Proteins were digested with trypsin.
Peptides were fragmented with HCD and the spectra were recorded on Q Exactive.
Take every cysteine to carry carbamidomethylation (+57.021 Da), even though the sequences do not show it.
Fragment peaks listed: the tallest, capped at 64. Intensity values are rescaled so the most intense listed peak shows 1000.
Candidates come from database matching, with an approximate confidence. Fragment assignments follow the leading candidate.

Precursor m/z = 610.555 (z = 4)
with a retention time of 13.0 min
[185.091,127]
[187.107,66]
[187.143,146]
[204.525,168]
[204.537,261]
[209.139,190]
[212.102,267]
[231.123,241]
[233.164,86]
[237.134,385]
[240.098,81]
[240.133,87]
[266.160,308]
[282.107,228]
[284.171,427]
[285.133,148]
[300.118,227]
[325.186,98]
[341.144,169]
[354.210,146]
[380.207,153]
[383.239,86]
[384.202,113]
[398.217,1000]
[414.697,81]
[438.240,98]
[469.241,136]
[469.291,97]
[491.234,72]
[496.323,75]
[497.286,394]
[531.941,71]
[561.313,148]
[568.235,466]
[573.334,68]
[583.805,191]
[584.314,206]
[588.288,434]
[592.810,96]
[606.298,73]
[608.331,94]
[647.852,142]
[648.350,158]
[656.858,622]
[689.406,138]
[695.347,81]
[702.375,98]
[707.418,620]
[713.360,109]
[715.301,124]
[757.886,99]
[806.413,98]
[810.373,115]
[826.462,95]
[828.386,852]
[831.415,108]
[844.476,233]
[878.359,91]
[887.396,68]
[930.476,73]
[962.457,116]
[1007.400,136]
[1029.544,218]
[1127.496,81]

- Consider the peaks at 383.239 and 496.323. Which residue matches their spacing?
  The two peaks differ by 113.084; this matches leucine or isoleucine (L/I), residue mass 113.084.

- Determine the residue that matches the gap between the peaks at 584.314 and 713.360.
  Peak-to-peak difference 129.046; matches glutamate (E), residue mass 129.043.

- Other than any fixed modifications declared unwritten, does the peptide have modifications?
  No reportable modification.

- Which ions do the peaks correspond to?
  398.22,b3+
828.39,b7+
656.86,y11++
707.42,y6+
284.17,y2+
497.29,b4+
237.13,internal HV
266.16,y2-H2O+
212.10,internal PN
844.48,y7+
282.11,internal DPS-H2O
300.12,internal DPS
584.31,b5+
209.14,internal HV-CO
341.14,internal PNE
648.35,y11-NH3++
380.21,b3-H2O+
285.13,internal FH
561.31,internal PNLVH
354.21,y6++
647.85,y11-H2O++
469.24,internal PNEK
185.09,internal PS
810.37,b7-H2O+
384.20,internal FHV
713.36,b6+
757.89,y13++
325.19,internal PNL
806.41,y14++
438.24,y11+++
469.29,a4+
608.33,y10++
233.16,a2+
383.24,y3+
695.35,b6-H2O+
414.70,b7++
1127.50,b10+
496.32,y4+
606.30,parent-NH3++++
187.11,internal VS

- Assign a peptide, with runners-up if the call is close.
  LFHVSEDPSDPNEKHPNLVHK
Posterior probability: 99%

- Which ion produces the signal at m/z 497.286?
  The peak at m/z 497.286 is b4+: the first 4 residues (LFHV), charge 1+.

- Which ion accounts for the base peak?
  The peak at m/z 398.217 belongs to b3+, i.e. the first 3 residues (LFH), charge 1+.

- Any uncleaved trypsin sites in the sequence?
  Count: 1. Location: after K14.

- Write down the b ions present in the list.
  b3, b4, b5, b6, b7 and b10.